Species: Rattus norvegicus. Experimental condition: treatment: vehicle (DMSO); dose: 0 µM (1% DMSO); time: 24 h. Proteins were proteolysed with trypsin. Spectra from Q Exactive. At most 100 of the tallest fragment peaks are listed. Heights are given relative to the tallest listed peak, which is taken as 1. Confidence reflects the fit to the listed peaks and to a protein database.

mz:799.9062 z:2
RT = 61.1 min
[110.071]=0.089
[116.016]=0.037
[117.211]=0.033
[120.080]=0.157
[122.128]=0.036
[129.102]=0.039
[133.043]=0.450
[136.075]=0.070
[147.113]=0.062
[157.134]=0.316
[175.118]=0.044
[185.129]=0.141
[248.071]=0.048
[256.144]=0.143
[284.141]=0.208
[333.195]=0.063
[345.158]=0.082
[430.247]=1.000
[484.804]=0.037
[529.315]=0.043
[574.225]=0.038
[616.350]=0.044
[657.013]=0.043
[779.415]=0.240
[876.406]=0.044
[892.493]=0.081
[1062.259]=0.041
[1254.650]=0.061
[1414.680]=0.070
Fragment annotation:
mz,ion
430.247,y3
133.043,immonium C(cam)
157.134,a2
779.415,y6
284.141,PW internal
120.080,immonium F
256.144,PW-CO internal
185.129,b2
345.158,b3
892.493,y7
1414.680,y11
136.075,immonium Y
333.195,y2
147.113,y1
1254.650,y10
248.071,C[Carbamidomethyl]S internal
616.350,y5
529.315,y4
129.102,y1-H2O
Candidates:
* ALC[Carbamidomethyl]SFQIYSVPWK	99%
PTMs: carbamidomethylation on C3
Theoretical neutral mass: 1597.7963 Da
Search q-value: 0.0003
Source protein: Cystatin-C (Cst3, P14841)
Organism: Rattus norvegicus
Observed mass: 1597.798 Da